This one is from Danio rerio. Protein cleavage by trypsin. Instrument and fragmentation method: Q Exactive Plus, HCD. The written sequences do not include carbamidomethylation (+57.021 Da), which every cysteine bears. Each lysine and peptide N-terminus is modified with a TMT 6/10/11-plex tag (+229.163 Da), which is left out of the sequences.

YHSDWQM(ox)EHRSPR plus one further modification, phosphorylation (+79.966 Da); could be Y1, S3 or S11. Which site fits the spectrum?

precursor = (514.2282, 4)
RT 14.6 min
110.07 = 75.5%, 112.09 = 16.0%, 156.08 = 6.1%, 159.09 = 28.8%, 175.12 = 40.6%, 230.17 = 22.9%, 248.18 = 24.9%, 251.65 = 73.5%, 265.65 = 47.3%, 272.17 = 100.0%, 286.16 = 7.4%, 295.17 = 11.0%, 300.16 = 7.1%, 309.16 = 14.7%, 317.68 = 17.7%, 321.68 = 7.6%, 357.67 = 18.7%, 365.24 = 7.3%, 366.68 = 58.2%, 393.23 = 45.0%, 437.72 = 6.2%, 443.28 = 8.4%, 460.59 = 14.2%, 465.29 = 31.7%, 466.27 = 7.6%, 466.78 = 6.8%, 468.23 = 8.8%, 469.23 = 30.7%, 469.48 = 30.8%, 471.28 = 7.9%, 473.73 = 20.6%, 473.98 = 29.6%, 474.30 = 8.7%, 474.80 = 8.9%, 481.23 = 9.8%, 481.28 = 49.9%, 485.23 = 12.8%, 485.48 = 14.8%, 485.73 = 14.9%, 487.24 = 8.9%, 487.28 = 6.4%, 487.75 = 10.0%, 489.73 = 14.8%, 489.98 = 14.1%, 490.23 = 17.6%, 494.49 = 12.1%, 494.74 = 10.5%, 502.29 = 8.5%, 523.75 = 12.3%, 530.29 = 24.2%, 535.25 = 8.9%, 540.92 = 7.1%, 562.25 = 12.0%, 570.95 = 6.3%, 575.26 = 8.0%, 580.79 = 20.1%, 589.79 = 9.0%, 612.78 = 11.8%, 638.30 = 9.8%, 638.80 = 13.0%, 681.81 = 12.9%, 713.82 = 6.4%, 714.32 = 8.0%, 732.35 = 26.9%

Modification site S11, peptide YHSDWQM(ox)EHRS(ph)PR. S11 accounts for b3++ at 309.16, b4++ at 366.68 and b4+ at 732.35, which S3 cannot do. What is seen for b2++ at 265.65, b4++ at 366.68 and b1+ at 393.23 fits S11 and does not fit Y1.

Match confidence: 98%
Peak assignments: [(272.17, "y2+"), (110.07, "imm(H)"), (366.68, "b4++"), (265.65, "b2++"), (393.23, "b1+"), (175.12, "y1+"), (159.09, "imm(W)"), (732.35, "b4+"), (530.29, "b2+"), (230.17, "tag ion"), (357.67, "b4-H2O++"), (317.68, "y5-H3PO4++"), (490.23, "precursor-H3PO4++++ M+2"), (112.09, "imm(R-NH3)"), (489.73, "precursor-H3PO4++++"), (309.16, "b3++"), (489.98, "precursor-H3PO4++++ M+1"), (523.75, "b6++"), (612.78, "y9-H3PO4++"), (502.29, "a2+"), (714.32, "y5-H2O+"), (365.24, "a1+"), (300.16, "b3-H2O++"), (713.82, "y11-H3PO4++")]